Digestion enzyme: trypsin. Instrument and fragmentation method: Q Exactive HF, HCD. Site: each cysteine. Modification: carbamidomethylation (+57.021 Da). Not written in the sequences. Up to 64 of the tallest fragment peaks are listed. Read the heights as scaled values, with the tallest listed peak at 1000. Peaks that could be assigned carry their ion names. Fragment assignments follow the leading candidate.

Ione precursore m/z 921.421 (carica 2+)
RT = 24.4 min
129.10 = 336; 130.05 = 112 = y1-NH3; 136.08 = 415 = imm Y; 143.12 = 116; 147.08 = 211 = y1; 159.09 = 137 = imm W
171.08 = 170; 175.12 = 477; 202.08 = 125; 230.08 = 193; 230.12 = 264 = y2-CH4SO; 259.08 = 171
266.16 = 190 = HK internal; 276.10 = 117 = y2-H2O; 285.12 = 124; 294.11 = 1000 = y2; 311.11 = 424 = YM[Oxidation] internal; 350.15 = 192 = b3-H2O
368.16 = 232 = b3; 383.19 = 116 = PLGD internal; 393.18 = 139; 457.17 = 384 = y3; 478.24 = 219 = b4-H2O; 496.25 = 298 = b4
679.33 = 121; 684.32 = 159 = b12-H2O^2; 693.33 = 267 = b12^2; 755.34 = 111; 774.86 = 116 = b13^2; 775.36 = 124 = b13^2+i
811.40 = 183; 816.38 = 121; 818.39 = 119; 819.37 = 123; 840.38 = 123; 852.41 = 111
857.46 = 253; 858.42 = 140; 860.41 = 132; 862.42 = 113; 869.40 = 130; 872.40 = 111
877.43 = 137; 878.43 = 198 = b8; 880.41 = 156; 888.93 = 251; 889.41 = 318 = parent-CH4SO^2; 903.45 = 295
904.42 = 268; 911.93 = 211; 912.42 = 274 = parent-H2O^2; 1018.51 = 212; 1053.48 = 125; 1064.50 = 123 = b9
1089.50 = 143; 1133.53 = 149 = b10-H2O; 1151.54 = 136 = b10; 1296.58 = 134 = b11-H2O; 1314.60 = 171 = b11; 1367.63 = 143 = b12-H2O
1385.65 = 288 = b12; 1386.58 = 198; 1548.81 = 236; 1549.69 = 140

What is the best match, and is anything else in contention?
ETHKPLGDWSYAYM[Oxidation]Q - firm, 99%

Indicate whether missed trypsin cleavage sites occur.
No site was missed.

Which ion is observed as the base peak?
The identity of the m/z 294.11 peak is y2: the last 2 residues (MQ), charge 1+.

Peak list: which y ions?
y1, y2 and y3.

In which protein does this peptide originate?
Delta-1-pyrroline-5-carboxylate dehydrogenase, mitochondrial (ALDH4A1, P30038), residues 549 to 563.